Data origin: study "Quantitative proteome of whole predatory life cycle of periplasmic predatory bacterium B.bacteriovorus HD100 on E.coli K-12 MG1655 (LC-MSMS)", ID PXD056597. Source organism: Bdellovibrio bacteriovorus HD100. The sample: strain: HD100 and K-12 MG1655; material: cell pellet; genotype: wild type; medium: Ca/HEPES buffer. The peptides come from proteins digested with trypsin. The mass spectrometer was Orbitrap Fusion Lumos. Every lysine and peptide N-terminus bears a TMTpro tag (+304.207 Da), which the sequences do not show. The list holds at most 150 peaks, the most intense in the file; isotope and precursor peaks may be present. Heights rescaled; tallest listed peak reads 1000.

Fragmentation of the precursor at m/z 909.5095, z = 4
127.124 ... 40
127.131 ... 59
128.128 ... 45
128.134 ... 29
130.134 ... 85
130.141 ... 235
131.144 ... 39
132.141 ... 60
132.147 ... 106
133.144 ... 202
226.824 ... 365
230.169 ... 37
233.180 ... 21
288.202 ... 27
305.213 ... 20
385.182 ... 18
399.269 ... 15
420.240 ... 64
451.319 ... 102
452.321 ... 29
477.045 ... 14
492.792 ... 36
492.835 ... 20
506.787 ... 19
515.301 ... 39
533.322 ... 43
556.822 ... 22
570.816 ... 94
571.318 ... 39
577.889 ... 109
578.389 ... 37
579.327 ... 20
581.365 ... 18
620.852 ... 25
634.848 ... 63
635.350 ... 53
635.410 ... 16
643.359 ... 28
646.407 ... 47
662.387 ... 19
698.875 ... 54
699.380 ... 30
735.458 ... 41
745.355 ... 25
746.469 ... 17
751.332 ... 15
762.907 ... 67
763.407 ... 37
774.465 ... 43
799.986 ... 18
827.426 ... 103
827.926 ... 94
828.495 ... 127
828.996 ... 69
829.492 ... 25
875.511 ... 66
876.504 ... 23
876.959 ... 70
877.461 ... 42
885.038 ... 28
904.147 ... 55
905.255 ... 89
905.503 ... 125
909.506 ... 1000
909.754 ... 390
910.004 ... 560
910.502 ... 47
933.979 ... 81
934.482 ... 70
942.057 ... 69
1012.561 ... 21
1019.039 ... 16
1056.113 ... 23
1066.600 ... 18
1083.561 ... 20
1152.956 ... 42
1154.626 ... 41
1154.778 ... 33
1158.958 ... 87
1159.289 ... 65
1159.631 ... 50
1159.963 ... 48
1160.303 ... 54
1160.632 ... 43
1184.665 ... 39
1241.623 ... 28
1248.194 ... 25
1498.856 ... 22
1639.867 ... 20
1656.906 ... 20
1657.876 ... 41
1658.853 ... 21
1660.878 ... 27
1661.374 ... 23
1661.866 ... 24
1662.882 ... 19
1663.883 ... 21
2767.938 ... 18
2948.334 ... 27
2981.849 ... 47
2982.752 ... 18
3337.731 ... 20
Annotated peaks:
tag reporter: 127.124
tag reporter: 127.131
tag reporter: 128.128
tag reporter: 128.134
tag reporter: 130.134
tag reporter: 130.141
tag reporter: 131.144
tag reporter: 132.141
tag reporter: 132.147
tag reporter: 133.144
tag ion: 305.213
QQQ internal: 385.182
b1: 420.240
y1: 451.319
y1 13C: 452.321
y3++: 492.835
b6++: 506.787
b2: 533.322
b7++: 570.816
b7++ 13C: 571.318
y5++: 577.889
y5++ 13C: 578.389
b8++: 634.848
b8++ 13C: 635.350
y6++: 635.410
b3: 646.407
b9++: 698.875
b9++ 13C: 699.380
y8++: 735.458
a4: 746.469
b10++: 762.907
b10++ 13C: 763.407
b4: 774.465
y9++: 799.986
b11++: 827.426
b11++ 13C: 827.926
y10++: 828.495
y10++ 13C: 828.996
y10++ 13C2: 829.492
b5: 875.511
b12++: 876.959
b12++ 13C: 877.461
y11++: 885.038
precursor-NH3++++: 905.255
precursor-NH3++++ 13C: 905.503
precursor++++: 909.506
precursor++++ 13C: 909.754
precursor++++ 13C2: 910.004
b13++: 933.979
b13++ 13C: 934.482
y12++: 942.057
b6: 1012.561
b15++: 1019.039
y14++: 1056.113
b16++: 1083.561
y5: 1154.778
y17++: 1248.194
Possible peptides:
1) DLLQTHQQQQEVNIGESLDGITKK	99%
Modifications: only the fixed ones
Chemical formula: C139[13C]21H267N37[15N]6O51
Mass error: -1.6 ppm
Intensity explained: 75%
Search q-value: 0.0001
Organism: Bdellovibrio bacteriovorus
Precursor neutral mass: 3634.009 Da